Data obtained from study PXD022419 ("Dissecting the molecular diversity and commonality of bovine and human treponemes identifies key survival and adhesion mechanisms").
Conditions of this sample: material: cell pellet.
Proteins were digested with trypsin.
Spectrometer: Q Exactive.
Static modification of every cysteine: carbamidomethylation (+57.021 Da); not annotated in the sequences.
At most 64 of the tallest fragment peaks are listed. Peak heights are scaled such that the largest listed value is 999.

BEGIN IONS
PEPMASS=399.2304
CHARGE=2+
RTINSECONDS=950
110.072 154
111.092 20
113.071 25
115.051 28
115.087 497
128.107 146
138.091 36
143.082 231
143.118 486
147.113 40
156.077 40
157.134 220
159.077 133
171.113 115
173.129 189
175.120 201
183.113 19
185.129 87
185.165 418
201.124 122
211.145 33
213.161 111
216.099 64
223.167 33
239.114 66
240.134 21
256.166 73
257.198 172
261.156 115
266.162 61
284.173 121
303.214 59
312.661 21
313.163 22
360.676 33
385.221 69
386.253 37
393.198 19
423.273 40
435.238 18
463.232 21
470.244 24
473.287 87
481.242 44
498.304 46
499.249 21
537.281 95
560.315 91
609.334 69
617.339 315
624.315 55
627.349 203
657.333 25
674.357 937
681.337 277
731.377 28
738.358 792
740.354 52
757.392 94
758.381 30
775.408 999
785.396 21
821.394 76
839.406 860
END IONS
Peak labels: y(1)+ = 147.113, y(2)+ = 284.173, y(3)+ = 385.221, y(4)+ = 498.304, y(5)+ = 627.349, b(2)+ = 171.113, y(2)-H2O+ = 266.162, y(5)-H2O+ = 609.334, a(2)+ = 143.118, imm H = 110.072
Leading candidate: AVELTHK, 90%
Modifications: none
Molecular formula: C35H60N10O11
Monoisotopic mass: 796.4443 Da
Precursor mass error: +2.4 ppm
Intensity explained: 14%
Bond coverage: 5 of 6
Protein: AMP-binding enzyme (FUT82_16200, A0A0B7GZZ9)
Residues: 174-180
Measured neutral mass: 796.446 Da
Order not shown by the fragments: A1-V2
Probable co-eluting peptide: AAIVTGGSSM[Oxidation]KR/3 at m/z 398.55, with b(2)+ = 143.082, y(1)+ = 175.120, b(3)+ = 256.166, y(2)+ = 303.214, y(4)+ = 537.281, y(5)+ = 624.315, y(6)+ = 681.337, y(7)+ = 738.358, y(8)+ = 839.406